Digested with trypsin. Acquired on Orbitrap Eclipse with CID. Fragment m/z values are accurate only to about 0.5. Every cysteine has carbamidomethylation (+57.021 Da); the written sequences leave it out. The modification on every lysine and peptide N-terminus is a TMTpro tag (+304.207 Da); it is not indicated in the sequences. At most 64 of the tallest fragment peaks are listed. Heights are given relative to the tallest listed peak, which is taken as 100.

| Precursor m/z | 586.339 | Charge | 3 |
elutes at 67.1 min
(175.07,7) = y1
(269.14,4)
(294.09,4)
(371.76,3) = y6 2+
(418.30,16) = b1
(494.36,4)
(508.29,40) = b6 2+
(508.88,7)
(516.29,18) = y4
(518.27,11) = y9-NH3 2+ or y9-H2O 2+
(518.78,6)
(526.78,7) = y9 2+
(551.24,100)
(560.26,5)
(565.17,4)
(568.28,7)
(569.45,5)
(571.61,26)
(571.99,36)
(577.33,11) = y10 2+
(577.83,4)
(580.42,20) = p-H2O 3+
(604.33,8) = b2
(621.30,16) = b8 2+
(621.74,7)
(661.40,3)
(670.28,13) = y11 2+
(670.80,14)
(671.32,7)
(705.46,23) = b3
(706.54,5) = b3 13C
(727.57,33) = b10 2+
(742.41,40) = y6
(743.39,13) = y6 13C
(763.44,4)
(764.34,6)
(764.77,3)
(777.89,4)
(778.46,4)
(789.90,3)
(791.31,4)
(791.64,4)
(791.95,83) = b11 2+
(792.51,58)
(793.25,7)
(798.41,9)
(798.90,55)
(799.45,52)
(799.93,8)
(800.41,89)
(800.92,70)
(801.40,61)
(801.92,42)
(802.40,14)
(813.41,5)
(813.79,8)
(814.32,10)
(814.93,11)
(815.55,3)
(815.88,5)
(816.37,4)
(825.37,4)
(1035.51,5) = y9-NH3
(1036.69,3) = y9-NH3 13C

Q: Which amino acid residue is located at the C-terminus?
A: R, arginine.

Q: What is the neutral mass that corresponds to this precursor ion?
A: A neutral mass of 1755.995 Da follows from (m/z − 1.00728) × 3.

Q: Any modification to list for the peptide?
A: No, there is none to report.

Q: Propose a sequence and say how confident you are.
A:
1. IWTPGRPEVIER - 99%

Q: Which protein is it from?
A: Probable helicase HelY (KY5_1432c, A0A291Q3V7), residues 279 to 290.

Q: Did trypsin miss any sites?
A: Zero missed sites.